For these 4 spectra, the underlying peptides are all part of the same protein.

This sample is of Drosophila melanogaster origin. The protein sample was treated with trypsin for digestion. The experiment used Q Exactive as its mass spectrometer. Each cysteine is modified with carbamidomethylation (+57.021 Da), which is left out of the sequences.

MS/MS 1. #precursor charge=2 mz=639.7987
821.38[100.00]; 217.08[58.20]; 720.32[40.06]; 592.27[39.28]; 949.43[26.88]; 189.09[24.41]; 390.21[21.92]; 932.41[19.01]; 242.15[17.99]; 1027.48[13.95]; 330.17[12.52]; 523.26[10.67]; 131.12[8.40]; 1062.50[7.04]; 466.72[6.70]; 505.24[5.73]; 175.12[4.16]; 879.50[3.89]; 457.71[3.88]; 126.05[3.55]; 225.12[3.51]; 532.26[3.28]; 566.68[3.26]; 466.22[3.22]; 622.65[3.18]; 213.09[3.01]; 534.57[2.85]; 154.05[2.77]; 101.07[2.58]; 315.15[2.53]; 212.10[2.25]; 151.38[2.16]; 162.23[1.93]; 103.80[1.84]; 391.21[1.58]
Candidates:
#1 SELQTQSDSQR, confident, 99%
Fragment ions:
821.38[100.00] = y7; 217.08[58.20] = b2; 720.32[40.06] = y6; 592.27[39.28] = y5; 949.43[26.88] = y8; 189.09[24.41] = a2; 390.21[21.92] = y3; 932.41[19.01] = y8-NH3; 242.15[17.99] = int. LQ; 1027.48[13.95] = ?; 330.17[12.52] = b3; 523.26[10.67] = ?; 131.12[8.40] = ?; 1062.50[7.04] = ?; 466.72[6.70] = ?; 505.24[5.73] = y4; 175.12[4.16] = y1; 879.50[3.89] = ?; 457.71[3.88] = ?; 126.05[3.55] = ?; 225.12[3.51] = ?; 532.26[3.28] = ?; 566.68[3.26] = ?; 466.22[3.22] = y8-H2O++; 622.65[3.18] = ?; 213.09[3.01] = ?; 534.57[2.85] = ?; 154.05[2.77] = ?; 101.07[2.58] = imm Q; 315.15[2.53] = ?; 212.10[2.25] = ?; 151.38[2.16] = ?; 162.23[1.93] = ?; 103.80[1.84] = ?; 391.21[1.58] = ?

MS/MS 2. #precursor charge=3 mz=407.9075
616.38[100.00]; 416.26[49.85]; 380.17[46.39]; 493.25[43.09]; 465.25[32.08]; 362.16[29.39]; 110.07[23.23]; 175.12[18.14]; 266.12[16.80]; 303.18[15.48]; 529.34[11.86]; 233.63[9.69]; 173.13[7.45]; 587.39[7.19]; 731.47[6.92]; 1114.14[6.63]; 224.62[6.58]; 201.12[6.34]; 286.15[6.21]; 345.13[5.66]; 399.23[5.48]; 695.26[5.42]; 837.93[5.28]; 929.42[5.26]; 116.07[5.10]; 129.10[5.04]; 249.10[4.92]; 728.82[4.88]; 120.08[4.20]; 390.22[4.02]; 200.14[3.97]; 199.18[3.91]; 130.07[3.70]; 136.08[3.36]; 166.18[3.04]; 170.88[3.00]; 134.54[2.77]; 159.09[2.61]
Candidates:
#1 HQNILSLLQR, confident, 99%
Fragment ions:
616.38[100.00] = y5; 416.26[49.85] = y3; 380.17[46.39] = b3; 493.25[43.09] = b4; 465.25[32.08] = a4; 362.16[29.39] = b3-H2O; 110.07[23.23] = imm H; 175.12[18.14] = y1; 266.12[16.80] = b2; 303.18[15.48] = y2; 529.34[11.86] = y4; 233.63[9.69] = ?; 173.13[7.45] = int. LS-CO; 587.39[7.19] = ?; 731.47[6.92] = ?; 1114.14[6.63] = ?; 224.62[6.58] = ?; 201.12[6.34] = int. LS; 286.15[6.21] = y2-NH3; 345.13[5.66] = ?; 399.23[5.48] = y3-NH3; 695.26[5.42] = ?; 837.93[5.28] = ?; 929.42[5.26] = ?; 116.07[5.10] = ?; 129.10[5.04] = ?; 249.10[4.92] = b2-NH3; 728.82[4.88] = ?; 120.08[4.20] = ?; 390.22[4.02] = ?; 200.14[3.97] = ?; 199.18[3.91] = ?; 130.07[3.70] = ?; 136.08[3.36] = ?; 166.18[3.04] = ?; 170.88[3.00] = ?; 134.54[2.77] = ?; 159.09[2.61] = ?

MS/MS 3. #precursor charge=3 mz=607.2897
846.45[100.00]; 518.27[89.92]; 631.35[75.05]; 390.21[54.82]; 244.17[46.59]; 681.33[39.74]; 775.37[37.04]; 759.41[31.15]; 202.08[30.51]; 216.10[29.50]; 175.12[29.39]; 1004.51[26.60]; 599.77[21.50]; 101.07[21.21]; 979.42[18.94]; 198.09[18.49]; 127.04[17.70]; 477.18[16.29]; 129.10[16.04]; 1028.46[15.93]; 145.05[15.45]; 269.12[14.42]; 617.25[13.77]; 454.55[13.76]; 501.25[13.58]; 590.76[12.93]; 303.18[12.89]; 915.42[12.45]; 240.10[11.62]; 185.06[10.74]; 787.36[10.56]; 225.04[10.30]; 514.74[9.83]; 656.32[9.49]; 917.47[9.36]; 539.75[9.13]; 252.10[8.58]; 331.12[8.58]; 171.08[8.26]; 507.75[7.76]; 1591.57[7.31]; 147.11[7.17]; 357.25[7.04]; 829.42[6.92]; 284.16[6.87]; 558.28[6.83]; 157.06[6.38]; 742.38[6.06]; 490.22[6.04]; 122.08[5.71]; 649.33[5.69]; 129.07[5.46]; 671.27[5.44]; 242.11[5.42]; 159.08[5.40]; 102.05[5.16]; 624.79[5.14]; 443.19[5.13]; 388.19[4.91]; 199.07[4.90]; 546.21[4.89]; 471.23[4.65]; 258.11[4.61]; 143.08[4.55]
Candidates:
#1 SNEQSAAQSASQIQSQR, confident, 99%
Fragment ions:
846.45[100.00] = y7; 518.27[89.92] = y4; 631.35[75.05] = y5; 390.21[54.82] = y3; 244.17[46.59] = ?; 681.33[39.74] = ?; 775.37[37.04] = ?; 759.41[31.15] = y6; 202.08[30.51] = b2; 216.10[29.50] = int. QS; 175.12[29.39] = y1; 1004.51[26.60] = y9; 599.77[21.50] = ?; 101.07[21.21] = imm Q; 979.42[18.94] = ?; 198.09[18.49] = int. QS-H2O; 127.04[17.70] = ?; 477.18[16.29] = ?; 129.10[16.04] = ?; 1028.46[15.93] = ?; 145.05[15.45] = ?; 269.12[14.42] = ?; 617.25[13.77] = b6; 454.55[13.76] = ?; 501.25[13.58] = y4-NH3; 590.76[12.93] = ?; 303.18[12.89] = y2; 915.42[12.45] = ?; 240.10[11.62] = int. EQ-H2O; 185.06[10.74] = b2-NH3; 787.36[10.56] = ?; 225.04[10.30] = ?; 514.74[9.83] = ?; 656.32[9.49] = ?; 917.47[9.36] = y8; 539.75[9.13] = ?; 252.10[8.58] = ?; 331.12[8.58] = b3; 171.08[8.26] = ?; 507.75[7.76] = ?; 1591.57[7.31] = ?; 147.11[7.17] = ?; 357.25[7.04] = ?; 829.42[6.92] = y7-NH3; 284.16[6.87] = ?; 558.28[6.83] = ?; 157.06[6.38] = ?; 742.38[6.06] = y6-NH3; 490.22[6.04] = ?; 122.08[5.71] = ?; 649.33[5.69] = ?; 129.07[5.46] = ?; 671.27[5.44] = b7-NH3; 242.11[5.42] = ?; 159.08[5.40] = int. SA; 102.05[5.16] = imm E; 624.79[5.14] = ?; 443.19[5.13] = ?; 388.19[4.91] = ?; 199.07[4.90] = ?; 546.21[4.89] = b5; 471.23[4.65] = ?; 258.11[4.61] = int. EQ; 143.08[4.55] = int. AA

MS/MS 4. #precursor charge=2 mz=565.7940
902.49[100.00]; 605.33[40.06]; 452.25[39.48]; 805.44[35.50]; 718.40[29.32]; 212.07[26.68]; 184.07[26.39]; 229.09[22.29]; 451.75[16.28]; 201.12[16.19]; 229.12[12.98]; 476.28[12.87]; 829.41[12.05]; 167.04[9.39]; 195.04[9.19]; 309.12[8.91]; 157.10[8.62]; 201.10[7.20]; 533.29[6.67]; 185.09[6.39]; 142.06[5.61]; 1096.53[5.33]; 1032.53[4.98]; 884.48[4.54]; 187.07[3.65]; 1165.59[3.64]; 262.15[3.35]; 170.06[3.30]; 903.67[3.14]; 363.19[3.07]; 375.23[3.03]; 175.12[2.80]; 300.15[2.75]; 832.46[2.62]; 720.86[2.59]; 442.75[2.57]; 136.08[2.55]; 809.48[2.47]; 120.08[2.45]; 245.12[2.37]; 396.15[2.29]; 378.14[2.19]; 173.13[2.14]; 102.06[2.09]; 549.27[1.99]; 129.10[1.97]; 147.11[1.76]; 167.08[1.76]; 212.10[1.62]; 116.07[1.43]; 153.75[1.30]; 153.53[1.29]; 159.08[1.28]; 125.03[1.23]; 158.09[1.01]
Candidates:
#1 NNPSLETISR, confident, 99%
Fragment ions:
902.49[100.00] = y8; 605.33[40.06] = y5; 452.25[39.48] = ?; 805.44[35.50] = y7; 718.40[29.32] = y6; 212.07[26.68] = b2-NH3; 184.07[26.39] = ?; 229.09[22.29] = b2; 451.75[16.28] = y8++; 201.12[16.19] = int. SL; 229.12[12.98] = ?; 476.28[12.87] = y4; 829.41[12.05] = ?; 167.04[9.39] = ?; 195.04[9.19] = ?; 309.12[8.91] = b3-NH3; 157.10[8.62] = int. PS-CO; 201.10[7.20] = a2; 533.29[6.67] = ?; 185.09[6.39] = int. PS; 142.06[5.61] = ?; 1096.53[5.33] = ?; 1032.53[4.98] = ?; 884.48[4.54] = y8-H2O; 187.07[3.65] = ?; 1165.59[3.64] = ?; 262.15[3.35] = y2; 170.06[3.30] = ?; 903.67[3.14] = ?; 363.19[3.07] = ?; 375.23[3.03] = y3; 175.12[2.80] = y1; 300.15[2.75] = ?; 832.46[2.62] = ?; 720.86[2.59] = ?; 442.75[2.57] = y8-H2O++; 136.08[2.55] = ?; 809.48[2.47] = ?; 120.08[2.45] = ?; 245.12[2.37] = y2-NH3; 396.15[2.29] = b4-NH3; 378.14[2.19] = ?; 173.13[2.14] = int. SL-CO; 102.06[2.09] = imm E; 549.27[1.99] = ?; 129.10[1.97] = ?; 147.11[1.76] = ?; 167.08[1.76] = int. PS-H2O; 212.10[1.62] = int. NP; 116.07[1.43] = ?; 153.75[1.30] = ?; 153.53[1.29] = ?; 159.08[1.28] = ?; 125.03[1.23] = ?; 158.09[1.01] = y1-NH3

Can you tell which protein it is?
Accessory gland protein Acp36DE (Acp36DE, Q9V3R1).

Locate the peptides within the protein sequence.
NNPSLETISR (163-172), SNEQSAAQSASQIQSQR (272-288), SELQTQSDSQR (573-583), HQNILSLLQR (707-716).

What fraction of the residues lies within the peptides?
48 of 912 residues; coverage 5%.